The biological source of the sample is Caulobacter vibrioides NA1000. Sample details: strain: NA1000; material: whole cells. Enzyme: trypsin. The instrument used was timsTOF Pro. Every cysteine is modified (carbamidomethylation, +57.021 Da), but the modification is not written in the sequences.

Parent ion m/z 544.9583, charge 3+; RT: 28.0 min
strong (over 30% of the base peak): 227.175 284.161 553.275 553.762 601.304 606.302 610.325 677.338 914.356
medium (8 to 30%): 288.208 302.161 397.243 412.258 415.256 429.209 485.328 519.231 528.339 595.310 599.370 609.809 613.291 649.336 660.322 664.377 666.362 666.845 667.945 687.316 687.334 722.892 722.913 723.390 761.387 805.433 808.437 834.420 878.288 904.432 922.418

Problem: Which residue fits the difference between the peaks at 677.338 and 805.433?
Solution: The difference is 128.095, which corresponds to lysine (K), residue mass 128.095.

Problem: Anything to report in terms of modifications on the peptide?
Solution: None to report.

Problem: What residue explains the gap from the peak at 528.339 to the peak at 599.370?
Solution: Observed 71.031, residue mass 71.037, matched to alanine (A).

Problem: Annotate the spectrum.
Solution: 606.30 y5, 677.34 y6, 805.43 y7, 553.28 y10++, 609.81 y11++, 666.36 y12++, 722.89 y13++, 415.26 b4, 528.34 b5, 599.37 b6, 660.32 y6-NH3, 601.30 y11-NH3++, 284.16 b3-H2O, 397.24 b4-H2O, 227.18 internal LI, 412.26 internal ILAN, 429.21 internal ANDK, 723.39 y13++ M+1

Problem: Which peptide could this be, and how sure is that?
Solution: STLILANDKAPNGYR [strong]